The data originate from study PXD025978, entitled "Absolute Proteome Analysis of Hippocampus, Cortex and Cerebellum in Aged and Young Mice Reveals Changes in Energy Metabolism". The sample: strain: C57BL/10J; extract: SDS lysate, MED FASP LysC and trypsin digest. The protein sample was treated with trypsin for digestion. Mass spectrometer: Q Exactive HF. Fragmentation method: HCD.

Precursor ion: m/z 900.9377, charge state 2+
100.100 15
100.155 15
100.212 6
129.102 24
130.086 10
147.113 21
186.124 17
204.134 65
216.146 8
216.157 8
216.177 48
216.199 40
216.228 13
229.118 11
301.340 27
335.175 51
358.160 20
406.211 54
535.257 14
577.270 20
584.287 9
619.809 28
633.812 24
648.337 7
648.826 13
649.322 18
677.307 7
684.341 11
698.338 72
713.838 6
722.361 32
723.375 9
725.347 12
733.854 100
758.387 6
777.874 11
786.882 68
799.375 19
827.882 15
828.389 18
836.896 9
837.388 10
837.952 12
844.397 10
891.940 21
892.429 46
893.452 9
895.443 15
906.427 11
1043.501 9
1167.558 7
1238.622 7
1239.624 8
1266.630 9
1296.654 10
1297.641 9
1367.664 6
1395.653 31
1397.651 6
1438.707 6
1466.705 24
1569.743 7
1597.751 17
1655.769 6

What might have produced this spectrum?
1. IDEFPRHGSNLEAMGK (99%)

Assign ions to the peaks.
129.10 [y(1)-H2O] | 130.09 [y(1)-NH3] | 147.11 [y(1)] | 186.12 [y(2)-H2O] | 204.13 [y(2)] | 229.12 [b(2)] | 335.18 [y(3)] | 358.16 [b(3)] | 406.21 [y(4)] | 535.26 [y(5)] | 577.27 [b(10)++] | 633.81 [b(11)++] | 648.34 [y(6)] | 648.83 [y(12)++] | 649.32 [y(12)++ M+1] | 698.34 [b(12)++] | 713.84 [y(13)-NH3++] | 722.36 [y(13)++] | 725.35 [b(13)-NH3++] | 733.85 [b(13)++] | 758.39 [b(6)] | 777.87 [y(14)-H2O++] | 786.88 [y(14)++] | 799.38 [b(14)++] | 827.88 [b(15)++] | 828.39 [b(15)++ M+1] | 844.40 [y(15)++] | 891.94 [parent-H2O++] | 892.43 [parent-NH3++] | 895.44 [b(7)] | 906.43 [y(9)] | 1043.50 [y(10)] | 1238.62 [a(11)] | 1239.62 [a(11) M+1] | 1266.63 [b(11)] | 1296.65 [y(12)] | 1367.66 [a(12)] | 1395.65 [b(12)] | 1438.71 [a(13)] | 1466.71 [b(13)] | 1569.74 [a(14)] | 1597.75 [b(14)]